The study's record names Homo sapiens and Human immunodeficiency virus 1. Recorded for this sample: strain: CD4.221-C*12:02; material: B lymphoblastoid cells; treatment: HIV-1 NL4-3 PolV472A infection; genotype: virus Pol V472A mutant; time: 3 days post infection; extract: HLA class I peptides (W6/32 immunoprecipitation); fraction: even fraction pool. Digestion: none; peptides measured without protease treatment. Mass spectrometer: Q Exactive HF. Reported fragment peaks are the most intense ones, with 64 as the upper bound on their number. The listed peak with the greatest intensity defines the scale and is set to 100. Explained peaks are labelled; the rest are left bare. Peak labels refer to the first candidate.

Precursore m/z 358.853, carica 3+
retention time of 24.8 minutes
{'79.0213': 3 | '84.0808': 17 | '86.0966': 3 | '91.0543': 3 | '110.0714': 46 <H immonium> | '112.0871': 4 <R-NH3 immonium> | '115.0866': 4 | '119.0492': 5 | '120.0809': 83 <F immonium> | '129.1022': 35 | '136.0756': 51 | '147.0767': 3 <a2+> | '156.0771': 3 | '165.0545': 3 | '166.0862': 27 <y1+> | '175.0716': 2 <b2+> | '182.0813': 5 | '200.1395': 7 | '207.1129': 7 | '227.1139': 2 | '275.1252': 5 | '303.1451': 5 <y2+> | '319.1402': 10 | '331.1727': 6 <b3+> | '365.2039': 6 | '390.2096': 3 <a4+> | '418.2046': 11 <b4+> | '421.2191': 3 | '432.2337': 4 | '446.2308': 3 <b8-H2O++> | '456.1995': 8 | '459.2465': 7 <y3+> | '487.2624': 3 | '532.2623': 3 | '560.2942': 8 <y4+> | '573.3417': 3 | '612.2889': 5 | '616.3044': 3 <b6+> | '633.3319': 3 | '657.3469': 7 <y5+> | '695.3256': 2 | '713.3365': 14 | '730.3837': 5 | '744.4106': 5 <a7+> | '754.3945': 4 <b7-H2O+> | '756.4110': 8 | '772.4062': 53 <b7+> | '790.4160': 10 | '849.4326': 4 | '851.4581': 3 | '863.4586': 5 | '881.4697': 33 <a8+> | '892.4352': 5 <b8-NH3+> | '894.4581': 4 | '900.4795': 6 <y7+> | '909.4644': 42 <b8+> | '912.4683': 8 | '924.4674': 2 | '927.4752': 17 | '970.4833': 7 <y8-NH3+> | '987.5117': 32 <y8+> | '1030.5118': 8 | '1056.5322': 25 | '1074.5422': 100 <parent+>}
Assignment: SSRSPTRHF
Confidence: very high, 99%
Calculated mass: 1073.5366 Da
Share of listed intensity explained: 61%
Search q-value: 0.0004
Protein: Leukocyte receptor cluster member 8 (LENG8, Q96PV6)
Residues: 424-432
Organism: Homo sapiens
Precursor neutral mass: 1073.537 Da